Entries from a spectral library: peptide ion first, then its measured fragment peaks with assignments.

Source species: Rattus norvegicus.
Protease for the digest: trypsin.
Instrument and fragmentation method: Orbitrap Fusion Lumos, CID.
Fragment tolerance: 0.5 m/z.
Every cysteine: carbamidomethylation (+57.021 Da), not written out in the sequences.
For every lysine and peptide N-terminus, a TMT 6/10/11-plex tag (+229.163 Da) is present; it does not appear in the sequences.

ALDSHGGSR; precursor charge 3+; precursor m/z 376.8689
110.13 2 imm(H)
158.03 1
175.14 4 y1+
197.13 1
208.13 2
225.12 12
227.20 1
230.18 1
245.26 2
248.20 2
249.08 3
257.22 13 y5++
274.22 6
282.25 1
283.22 17
291.78 4
297.86 2
300.17 1
300.79 100 y6++
302.50 1
311.63 3
319.19 5 y3+
320.57 2
328.17 2
331.19 1
333.74 2
340.14 3
341.13 4
342.20 4
344.68 2
346.30 1
348.43 1
349.18 2
354.40 7
355.56 2
356.33 2
358.11 5
359.13 13 y4-NH3+
360.34 2
361.04 2
362.65 1
363.31 16
364.42 1
365.14 21
366.08 1
367.27 4
368.33 6
370.99 49 precursor-H2O+++
405.68 3
414.37 1
431.25 1
433.27 4
440.33 6
485.92 2
486.80 2
490.29 4
513.12 2
528.22 3
529.31 69 b3+
530.30 10 b3+ isotope
594.22 2
598.30 3 b4-H2O+
616.30 12 b4+
617.28 2 b4+ isotope
Estimated probability: 0.99

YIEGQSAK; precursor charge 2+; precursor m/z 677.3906
230.19 14
365.25 8 a1+
376.23 9 y1+
387.74 5
393.24 24 b1+
401.80 12
421.16 5
444.30 12
447.26 9 y2+
458.25 17
466.77 4
478.30 4 a2+
506.30 15 b2+
508.36 9
522.38 57
534.32 13 y3+
572.17 3
572.82 15
577.61 2
586.90 100
595.77 14
598.42 5
607.30 2 a3+
623.79 4
635.30 31 b3+
644.51 5 y4-H2O+
645.44 21 y4-NH3+
646.35 4 y4-NH3+ isotope
654.29 4
655.61 12
656.46 5
659.52 5
661.55 4
662.40 10 y4+
666.44 3
668.60 50 precursor-H2O++
669.60 2
692.33 4 b4+
719.39 32 y5+
787.70 2
792.40 2 a5+
802.51 8 b5-H2O+
806.96 3
820.43 10 b5+
830.40 3 y6-H2O+
831.11 2
848.44 25 y6+
879.49 2 a6+
887.55 4
907.44 8 b6+
915.59 12
960.51 4 b7-H2O+
961.53 31 y7+
978.49 8 b7+
996.46 4
1043.65 4
1124.66 17
1177.65 2
1178.65 7
1195.66 69
1196.64 22
1197.63 4
1198.68 3
1199.69 6
Estimated probability: 0.99